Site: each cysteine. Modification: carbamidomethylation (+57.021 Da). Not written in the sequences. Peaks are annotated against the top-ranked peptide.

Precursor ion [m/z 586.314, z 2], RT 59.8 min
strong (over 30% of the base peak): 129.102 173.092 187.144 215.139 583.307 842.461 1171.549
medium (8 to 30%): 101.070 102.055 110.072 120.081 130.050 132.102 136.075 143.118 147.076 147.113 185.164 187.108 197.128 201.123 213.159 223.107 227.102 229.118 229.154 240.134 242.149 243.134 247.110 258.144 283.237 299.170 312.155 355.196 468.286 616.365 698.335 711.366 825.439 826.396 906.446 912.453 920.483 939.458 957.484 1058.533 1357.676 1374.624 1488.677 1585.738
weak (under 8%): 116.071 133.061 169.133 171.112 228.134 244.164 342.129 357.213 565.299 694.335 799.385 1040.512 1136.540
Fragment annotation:
| m/z | ion |
|---|---|
| 842.461 | y7 |
| 187.144 | a2 |
| 215.139 | b2 |
| 583.307 | internal PEKLD |
| 957.484 | y8 |
| 197.128 | b2-H2O |
| 312.155 | b3-H2O |
| 711.366 | internal PEKLDQ |
| 355.196 | internal PEK |
| 101.070 | immonium Q |
| 132.102 | y1 |
| 102.055 | immonium E |
| 1058.533 | y9 |
| 242.149 | y2-H2O |
| 616.365 | y5 |
| 243.134 | y2-NH3 |
| 825.439 | y7-NH3 |
| 342.129 | internal DPE |
| 1040.512 | b9 |
| 357.213 | internal KLD |
Proposed peptide: ITDPEKLDQI (confidence 0.99)
Theoretical neutral mass: 1170.6132 Da | Intensity explained: 39% | Protein match: T-complex protein 1 subunit alpha (Tcp1, P11983) | Protein positions: 254-263 | Organism: Mus musculus | Order taken from the database: P4-E5, K6-Q9

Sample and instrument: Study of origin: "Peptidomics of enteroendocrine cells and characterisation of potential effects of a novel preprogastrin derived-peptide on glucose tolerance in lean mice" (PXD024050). The specimen is from Mus musculus. The peptides were analyzed without enzymatic digestion. Spectrometer: Q Exactive.